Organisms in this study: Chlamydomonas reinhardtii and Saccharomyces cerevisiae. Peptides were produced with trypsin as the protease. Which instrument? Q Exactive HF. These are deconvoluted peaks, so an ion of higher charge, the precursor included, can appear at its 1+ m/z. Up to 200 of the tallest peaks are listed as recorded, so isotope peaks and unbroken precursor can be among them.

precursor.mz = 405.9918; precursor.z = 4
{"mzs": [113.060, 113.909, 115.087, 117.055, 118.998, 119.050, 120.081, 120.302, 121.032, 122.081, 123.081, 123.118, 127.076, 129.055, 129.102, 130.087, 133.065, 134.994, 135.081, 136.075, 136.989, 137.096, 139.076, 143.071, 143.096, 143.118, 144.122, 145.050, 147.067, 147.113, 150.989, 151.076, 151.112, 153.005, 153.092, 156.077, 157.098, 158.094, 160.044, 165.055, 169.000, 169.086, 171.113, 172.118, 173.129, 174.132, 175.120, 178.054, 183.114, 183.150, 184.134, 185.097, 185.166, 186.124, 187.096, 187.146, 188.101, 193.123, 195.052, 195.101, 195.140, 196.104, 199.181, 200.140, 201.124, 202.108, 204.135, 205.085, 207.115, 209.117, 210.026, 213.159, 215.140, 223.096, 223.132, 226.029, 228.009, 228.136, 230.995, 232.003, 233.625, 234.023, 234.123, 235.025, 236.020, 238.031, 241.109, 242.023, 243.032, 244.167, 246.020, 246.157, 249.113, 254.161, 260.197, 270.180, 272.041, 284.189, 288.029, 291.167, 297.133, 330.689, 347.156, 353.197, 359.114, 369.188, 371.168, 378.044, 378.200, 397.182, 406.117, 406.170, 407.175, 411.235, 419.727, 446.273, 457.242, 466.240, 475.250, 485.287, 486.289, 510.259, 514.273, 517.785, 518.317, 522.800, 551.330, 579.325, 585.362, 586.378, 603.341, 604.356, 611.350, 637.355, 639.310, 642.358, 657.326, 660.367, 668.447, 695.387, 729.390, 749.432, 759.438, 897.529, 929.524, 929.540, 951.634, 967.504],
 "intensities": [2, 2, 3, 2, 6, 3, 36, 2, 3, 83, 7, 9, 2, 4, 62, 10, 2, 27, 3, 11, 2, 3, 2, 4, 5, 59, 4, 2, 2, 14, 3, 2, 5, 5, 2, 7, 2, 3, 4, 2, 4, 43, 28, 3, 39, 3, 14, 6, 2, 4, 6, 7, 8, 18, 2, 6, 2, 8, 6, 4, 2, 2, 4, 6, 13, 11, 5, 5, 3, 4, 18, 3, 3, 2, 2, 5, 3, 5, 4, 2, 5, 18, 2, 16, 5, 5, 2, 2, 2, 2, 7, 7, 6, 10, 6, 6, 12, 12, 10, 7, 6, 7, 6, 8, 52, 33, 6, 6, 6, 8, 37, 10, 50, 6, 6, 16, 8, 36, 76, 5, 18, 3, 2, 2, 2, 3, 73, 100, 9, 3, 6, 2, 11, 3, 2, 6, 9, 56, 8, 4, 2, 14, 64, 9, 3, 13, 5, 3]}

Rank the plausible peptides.
1) PRDPLIGIVGKPSSGK	high

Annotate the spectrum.
ion	m/z
y1-18	129.102
y1-17	130.087
y1	147.113
b3^2	185.097
y2-18	186.124
y2	204.135
b4^2	233.625
b2	254.161
int GIV	270.180
y3	291.167
y7^2	330.689
b3	369.188
y4	378.200
y5-18	457.242
b4	466.240
y5	475.250
a5	551.330
b5	579.325
y6	603.341
y7-18	642.358
y7	660.367
b7	749.432
y8	759.438
y10	929.540

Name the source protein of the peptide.
Uncharacterized GTP-binding protein YGR210C (YGR210C, P42942, Saccharomyces cerevisiae), residues 2 to 17.

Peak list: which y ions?
y1, y2, y3, y4, y5, y6, y7, y8 and y10.

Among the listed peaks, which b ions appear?
b2, b3, b4, b5 and b7.

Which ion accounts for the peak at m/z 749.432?
You are looking at b7 at m/z 749.432, which corresponds to the first 7 residues (PRDPLIG), charge 1+.